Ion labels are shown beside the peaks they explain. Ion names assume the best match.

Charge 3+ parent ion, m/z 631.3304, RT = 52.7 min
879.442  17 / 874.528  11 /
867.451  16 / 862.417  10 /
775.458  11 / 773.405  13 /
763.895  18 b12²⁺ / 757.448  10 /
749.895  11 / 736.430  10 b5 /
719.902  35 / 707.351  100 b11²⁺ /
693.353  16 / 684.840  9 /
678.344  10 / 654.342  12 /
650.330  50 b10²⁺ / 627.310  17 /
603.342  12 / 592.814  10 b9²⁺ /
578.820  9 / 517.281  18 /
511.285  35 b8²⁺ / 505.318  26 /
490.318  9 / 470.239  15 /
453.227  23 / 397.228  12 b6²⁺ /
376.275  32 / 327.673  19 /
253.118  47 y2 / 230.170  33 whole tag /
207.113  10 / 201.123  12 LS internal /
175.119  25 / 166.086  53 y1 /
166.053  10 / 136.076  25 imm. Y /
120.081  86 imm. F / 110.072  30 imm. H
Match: (+229.16)-VNVGHGLDYDNILSF
Posterior probability: 99%
Modifications: a TMT 6/10/11-plex tag on the N-terminus
Molecular formula: C83[13C]4H131N20[15N]O26
Theoretical neutral mass: 1890.9679 Da
Precursor error: +0.8 ppm
Explained intensity: 56%
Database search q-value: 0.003
From protein: Pyridoxine 5'-phosphate synthase (pdxJ, A0A6P1ZJU8)
Taxon: Oceanidesulfovibrio marinus
Specificity: one end was not made by the enzyme

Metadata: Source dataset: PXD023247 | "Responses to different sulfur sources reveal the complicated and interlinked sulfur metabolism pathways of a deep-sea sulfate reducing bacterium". The sample analysed here came from Oceanidesulfovibrio marinus. Experimental condition: run type: fraction series; strain: CS1; material: cells. Digestion was done with trypsin. Instrument: Q Exactive Plus; fragmentation: HCD.